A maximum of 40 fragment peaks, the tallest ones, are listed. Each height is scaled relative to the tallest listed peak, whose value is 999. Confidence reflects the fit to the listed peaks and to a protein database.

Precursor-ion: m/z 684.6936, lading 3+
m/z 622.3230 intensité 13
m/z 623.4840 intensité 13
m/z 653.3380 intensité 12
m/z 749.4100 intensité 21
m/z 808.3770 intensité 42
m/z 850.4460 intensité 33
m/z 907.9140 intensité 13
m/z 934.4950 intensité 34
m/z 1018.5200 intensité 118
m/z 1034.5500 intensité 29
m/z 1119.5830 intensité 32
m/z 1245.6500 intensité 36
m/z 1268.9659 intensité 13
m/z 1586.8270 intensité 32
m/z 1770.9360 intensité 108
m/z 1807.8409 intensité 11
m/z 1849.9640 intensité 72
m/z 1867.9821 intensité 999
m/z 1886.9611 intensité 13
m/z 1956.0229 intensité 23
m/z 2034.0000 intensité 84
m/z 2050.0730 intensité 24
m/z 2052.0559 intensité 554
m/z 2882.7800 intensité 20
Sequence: PSPPSPIEKTPLGERSVNF, probability 0.90
PTMs: none; Elemental formula: C92H146N24O29; Precursor error: -4.8 ppm; Explained intensity: 87%; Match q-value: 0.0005; Protein: Microtubule-associated protein 1B (Map1b, P15205)
Ions assigned: [(622.3230, "y5"), (808.3770, "y7"), (934.4950, "y17(2+)"), (1018.5200, "y9"), (1034.5500, "b10"), (1119.5830, "y10"), (1586.8270, "b15"), (1770.9360, "y16"), (1849.9640, "y17-18"), (1867.9821, "y17"), (1886.9611, "b18"), (2052.0559, "p")]

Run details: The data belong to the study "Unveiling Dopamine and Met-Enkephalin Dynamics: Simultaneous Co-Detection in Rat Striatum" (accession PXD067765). The analysed material came from Rattus norvegicus. Sample details: material: striatal slice releasate; extract: C18 microbead capture. The peptides were measured without protease digestion. The mass spectrometer used for acquisition was timsTOF Pro 2.